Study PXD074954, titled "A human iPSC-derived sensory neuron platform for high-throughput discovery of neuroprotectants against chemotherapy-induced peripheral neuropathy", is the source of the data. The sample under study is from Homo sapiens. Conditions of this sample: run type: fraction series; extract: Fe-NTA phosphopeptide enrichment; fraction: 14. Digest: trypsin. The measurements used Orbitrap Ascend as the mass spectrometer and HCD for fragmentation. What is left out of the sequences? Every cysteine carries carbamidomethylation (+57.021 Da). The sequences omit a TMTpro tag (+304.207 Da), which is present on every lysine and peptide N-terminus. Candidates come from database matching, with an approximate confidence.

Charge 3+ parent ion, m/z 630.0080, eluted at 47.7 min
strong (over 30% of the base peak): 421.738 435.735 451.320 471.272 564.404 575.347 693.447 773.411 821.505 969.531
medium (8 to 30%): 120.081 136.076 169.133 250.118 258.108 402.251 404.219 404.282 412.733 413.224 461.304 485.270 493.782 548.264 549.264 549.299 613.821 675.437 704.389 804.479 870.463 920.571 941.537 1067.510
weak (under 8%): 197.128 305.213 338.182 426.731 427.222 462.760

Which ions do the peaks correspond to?
ion	m/z
y1	451.320
y2	564.404
y3	693.447
y4	821.505
y5	920.571
b1	404.282
b2	461.304
b3	575.347
b4	704.389
b7	1067.510
y3-H2O	675.437
y4-NH3	804.479
y4-H2O(2+)	402.251
b5-H3PO4	773.411
b6-H3PO4	870.463
b7-H3PO4	969.531
internal PV-CO	169.133
internal PV	197.128
internal QE	258.108
tag ion	305.213

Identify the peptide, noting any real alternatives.
- VGNES(+79.97)PVQELK (99%)